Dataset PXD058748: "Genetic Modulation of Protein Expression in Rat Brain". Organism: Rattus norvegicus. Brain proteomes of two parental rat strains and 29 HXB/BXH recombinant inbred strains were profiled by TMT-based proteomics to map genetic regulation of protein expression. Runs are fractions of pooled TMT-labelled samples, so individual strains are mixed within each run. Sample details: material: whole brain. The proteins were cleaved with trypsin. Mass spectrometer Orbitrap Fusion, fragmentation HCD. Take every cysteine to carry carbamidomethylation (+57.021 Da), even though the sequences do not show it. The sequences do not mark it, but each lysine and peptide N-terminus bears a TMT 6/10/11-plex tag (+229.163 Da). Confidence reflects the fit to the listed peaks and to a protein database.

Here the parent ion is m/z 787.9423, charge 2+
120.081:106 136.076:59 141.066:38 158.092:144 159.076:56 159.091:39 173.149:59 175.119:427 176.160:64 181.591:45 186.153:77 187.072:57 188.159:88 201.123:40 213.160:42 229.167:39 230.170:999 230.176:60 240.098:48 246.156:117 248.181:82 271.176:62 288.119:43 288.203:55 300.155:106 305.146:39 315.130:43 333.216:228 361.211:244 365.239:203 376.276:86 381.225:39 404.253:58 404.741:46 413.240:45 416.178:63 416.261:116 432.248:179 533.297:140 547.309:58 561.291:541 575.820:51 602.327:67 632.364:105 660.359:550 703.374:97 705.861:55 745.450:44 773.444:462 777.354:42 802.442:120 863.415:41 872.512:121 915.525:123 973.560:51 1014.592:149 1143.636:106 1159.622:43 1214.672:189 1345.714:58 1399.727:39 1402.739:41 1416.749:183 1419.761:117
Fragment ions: 175.119 is y1 +R, 288.203 is y2 +L, 416.261 is y3 +Q, 602.327 is y5 +GE, 703.374 is y6 +T, 802.442 is y7 +V, 915.525 is y8 +L, 1014.592 is y9 +V, 1143.636 is y10 +E, 1214.672 is y11 +A, 361.211 is b1 +M, 432.248 is b2 +A, 561.291 is b3 +E, 660.359 is b4 +V, 773.444 is b5 +L, 872.512 is b6 +V, 973.560 is b7 +T, 1159.622 is b9 +GE, 158.092 is y1-NH3, 271.176 is y2-NH3, 333.216 is a1, 404.253 is a2, 533.297 is a3, 632.364 is a4, 745.450 is a5, 141.066 is int. TG-H2O, 159.076 is int. TG, 187.072 is int. GE, 201.123 is int. VT, 213.160 is int. VL, 288.119 is int. TGE, 300.155 is int. AEV, 315.130 is int. GEQ, 413.240 is int. AEVL, 416.178 is int. TGEQ, 230.170 is tag ion
Suggested sequence: MAEVLVTGEQLR
Probability: 0.99
Error: -0.0 ppm; Cleavages seen: 10 of 11; Order not shown by the fragments: G8-E9